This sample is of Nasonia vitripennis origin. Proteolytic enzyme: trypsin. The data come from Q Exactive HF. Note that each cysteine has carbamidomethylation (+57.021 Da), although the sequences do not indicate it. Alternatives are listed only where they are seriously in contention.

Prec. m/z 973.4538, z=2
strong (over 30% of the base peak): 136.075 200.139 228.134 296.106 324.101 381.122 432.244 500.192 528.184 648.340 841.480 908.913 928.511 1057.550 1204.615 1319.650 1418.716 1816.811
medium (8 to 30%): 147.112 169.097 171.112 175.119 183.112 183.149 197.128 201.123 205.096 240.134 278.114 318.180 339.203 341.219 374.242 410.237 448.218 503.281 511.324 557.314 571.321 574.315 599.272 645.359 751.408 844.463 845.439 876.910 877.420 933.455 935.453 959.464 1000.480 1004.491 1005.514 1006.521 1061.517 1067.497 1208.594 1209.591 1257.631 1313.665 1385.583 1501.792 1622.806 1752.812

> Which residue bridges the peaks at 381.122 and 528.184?
The distance between the peaks is 147.062, which fits the residue mass of phenylalanine (F), 147.068.

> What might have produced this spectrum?
CYGFVDFESPVAAEGAVK
Probability correct: 99%
Not ruled out: nothing close

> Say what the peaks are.
immonium Y	136.075
y1	147.112
int(VA)	171.112
int(PV)	197.128
int(GF)	205.096
a2	296.106
b2	324.101
int(PVAA)	339.203
y4	374.242
b3	381.122
a4	500.192
y5	503.281
b4	528.184
y6	574.315
y7	645.359
y9	841.480
y10	928.511
y11	1057.550
y12	1204.615
y13	1319.650
y14	1418.716
y16	1622.806
Apparently also in the isolation window: NLISSPLSAHVVLSM[+15.9949]AAFGAGGNTAVQMR (3+, m/z 972.50): y1 175.119, b2 228.134, b3 341.219, y9 933.455, y10 1004.491, y11 1061.517